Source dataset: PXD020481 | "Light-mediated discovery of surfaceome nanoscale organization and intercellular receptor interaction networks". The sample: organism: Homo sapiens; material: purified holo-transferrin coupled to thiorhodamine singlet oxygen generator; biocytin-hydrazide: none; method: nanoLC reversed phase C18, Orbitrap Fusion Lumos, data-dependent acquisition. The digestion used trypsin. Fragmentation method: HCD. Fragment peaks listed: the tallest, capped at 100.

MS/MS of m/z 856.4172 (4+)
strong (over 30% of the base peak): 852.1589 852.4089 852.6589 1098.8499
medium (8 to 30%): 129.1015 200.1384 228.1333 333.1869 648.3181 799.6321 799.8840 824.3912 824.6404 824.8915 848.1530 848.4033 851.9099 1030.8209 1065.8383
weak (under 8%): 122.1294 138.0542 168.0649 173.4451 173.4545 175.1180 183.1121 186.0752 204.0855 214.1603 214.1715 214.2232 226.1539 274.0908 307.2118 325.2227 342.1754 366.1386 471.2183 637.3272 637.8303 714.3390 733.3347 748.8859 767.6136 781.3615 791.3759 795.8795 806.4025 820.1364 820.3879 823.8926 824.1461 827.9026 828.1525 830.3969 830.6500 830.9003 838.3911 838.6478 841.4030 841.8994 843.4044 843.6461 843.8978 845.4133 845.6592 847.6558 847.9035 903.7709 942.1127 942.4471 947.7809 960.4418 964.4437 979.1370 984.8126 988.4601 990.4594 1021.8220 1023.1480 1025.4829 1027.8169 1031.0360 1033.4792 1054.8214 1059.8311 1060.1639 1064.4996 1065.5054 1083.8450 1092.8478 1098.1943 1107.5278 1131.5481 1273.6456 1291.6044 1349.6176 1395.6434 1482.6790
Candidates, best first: unidentified
Neutral mass: 3421.640 Da